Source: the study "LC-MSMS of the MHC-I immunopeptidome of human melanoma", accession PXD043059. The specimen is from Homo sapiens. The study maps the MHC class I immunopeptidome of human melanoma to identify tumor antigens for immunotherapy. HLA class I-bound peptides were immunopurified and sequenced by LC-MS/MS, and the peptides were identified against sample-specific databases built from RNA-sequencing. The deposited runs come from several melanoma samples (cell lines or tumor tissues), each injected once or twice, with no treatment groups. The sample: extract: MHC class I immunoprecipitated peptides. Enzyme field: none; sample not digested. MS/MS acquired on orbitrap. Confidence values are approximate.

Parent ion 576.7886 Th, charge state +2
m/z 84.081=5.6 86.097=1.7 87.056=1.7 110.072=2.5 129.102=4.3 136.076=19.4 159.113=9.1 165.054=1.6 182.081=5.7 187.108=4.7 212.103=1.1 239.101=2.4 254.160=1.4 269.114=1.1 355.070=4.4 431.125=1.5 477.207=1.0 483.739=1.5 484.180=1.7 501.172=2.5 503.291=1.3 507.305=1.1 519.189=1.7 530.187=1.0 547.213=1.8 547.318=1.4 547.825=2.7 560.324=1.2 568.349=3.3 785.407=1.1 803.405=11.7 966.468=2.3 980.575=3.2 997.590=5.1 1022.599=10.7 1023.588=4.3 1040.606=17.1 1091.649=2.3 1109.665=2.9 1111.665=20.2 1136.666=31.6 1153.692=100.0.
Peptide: SVYPKTHTGY - 99%
Theoretical neutral mass: 1151.5611 Da
Precursor error: +1.3 ppm
Cleavages seen: 5 of 9
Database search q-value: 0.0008
Protein match: Zinc finger protein 473 (ZNF473, Q8WTR7)
Taxon: Homo sapiens
Order not shown by the fragments: S1-V2, P4-T6, H7-T8
What each peak is:
y1	182.081
y2	239.101
y4	477.207
y7	803.405
y8	966.468
y8++	483.739
b2	187.108
a2	159.113
K-NH3 immonium	84.081
H immonium	110.072
Y immonium	136.076